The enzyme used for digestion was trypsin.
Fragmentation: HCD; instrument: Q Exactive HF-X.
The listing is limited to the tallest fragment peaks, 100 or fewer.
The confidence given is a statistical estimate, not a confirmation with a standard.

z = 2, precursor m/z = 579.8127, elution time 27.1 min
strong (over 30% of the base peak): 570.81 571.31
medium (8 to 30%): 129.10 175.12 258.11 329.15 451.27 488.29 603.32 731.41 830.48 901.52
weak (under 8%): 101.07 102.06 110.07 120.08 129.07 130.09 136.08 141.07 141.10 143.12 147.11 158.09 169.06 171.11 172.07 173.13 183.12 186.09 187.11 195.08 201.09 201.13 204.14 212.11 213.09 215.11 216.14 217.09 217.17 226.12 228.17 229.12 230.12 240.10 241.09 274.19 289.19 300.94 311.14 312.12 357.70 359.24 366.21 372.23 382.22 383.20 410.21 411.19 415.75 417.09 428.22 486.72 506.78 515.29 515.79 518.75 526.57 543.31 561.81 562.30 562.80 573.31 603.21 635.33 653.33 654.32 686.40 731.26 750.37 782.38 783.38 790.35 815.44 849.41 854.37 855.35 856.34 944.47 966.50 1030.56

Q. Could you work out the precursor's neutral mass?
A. The value is 1157.611 Da, the product of (m/z − 1.00728) and 2.

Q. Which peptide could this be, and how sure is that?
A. QEAVKDEAIR (strong)

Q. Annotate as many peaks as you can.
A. 101.07 a1 | 102.06 imm. E | 143.12 int(AV-CO) | 158.09 y1-NH3 | 171.11 int(AV) | 175.12 y1 | 201.09 int(EA) | 228.17 int(VK) | 230.12 a2 | 240.10 b2-H2O | 241.09 b2-NH3 | 258.11 b2 | 311.14 b3-H2O | 312.12 b3-NH3 | 329.15 b3 | 357.70 y6-NH3²⁺ | 359.24 y3 | 366.21 y6²⁺ | 410.21 b4-H2O | 411.19 b4-NH3 | 415.75 y7²⁺ | 428.22 b4 | 451.27 y8²⁺ | 488.29 y4 | 506.78 y9-H2O²⁺ | 515.79 y9²⁺ | 570.81 p-H2O²⁺ | 571.31 p-NH3²⁺ | 603.32 y5 | 653.33 b6-H2O | 654.32 b6-NH3 | 731.41 y6 | 782.38 b7-H2O | 830.48 y7 | 901.52 y8 | 966.50 b9-H2O | 1030.56 y9

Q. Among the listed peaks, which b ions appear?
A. b2, b3 and b4.